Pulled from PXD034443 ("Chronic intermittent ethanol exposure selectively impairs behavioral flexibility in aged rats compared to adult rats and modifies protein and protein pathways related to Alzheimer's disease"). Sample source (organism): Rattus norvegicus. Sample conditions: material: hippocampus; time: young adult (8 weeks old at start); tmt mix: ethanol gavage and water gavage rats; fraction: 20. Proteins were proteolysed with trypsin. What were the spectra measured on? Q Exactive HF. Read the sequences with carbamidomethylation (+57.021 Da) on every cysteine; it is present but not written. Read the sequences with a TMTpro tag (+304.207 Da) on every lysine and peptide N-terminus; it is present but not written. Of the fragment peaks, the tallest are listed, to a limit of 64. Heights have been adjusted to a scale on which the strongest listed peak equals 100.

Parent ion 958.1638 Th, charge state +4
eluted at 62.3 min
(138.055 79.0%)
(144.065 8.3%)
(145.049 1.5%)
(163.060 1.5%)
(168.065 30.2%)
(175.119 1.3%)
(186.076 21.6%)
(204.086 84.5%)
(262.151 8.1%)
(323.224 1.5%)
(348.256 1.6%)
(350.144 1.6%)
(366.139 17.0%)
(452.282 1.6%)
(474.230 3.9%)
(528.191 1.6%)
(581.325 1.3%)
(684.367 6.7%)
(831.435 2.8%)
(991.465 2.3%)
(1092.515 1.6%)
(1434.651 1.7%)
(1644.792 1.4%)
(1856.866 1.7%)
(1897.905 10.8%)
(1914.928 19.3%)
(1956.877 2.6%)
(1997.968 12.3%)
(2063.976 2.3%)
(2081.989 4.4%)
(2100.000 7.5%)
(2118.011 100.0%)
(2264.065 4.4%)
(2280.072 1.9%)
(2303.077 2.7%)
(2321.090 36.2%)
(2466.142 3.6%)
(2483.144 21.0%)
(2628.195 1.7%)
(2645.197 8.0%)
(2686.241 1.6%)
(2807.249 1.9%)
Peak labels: 175.119 is y_1 +R; 262.151 is y_2 +S; 474.230 is y_4 +PD; 684.367 is y_6 +PL; 831.435 is y_7 +F; 991.465 is y_8 +C; 1092.515 is y_9 +T; 452.282 is b_1 +F; 581.325 is b_2 +E; 138.055 is oxonium HexNAc fragment; 144.065 is oxonium HexNAc fragment; 168.065 is oxonium HexNAc-2H2O; 186.076 is oxonium HexNAc-H2O; 204.086 is oxonium HexNAc; 366.139 is oxonium HexHexNAc; 528.191 is oxonium Hex2HexNAc; 1914.928 is Y0; 2118.011 is Y1; 2264.065 is Y1+Fuc; 2321.090 is Y2; 2483.144 is Y3; 2645.197 is Y4; 2807.249 is Y5
Assignment: FENQTCFPLPDSR plus an N-glycan near 1915 Da; its composition is open
Assignment confidence: 90%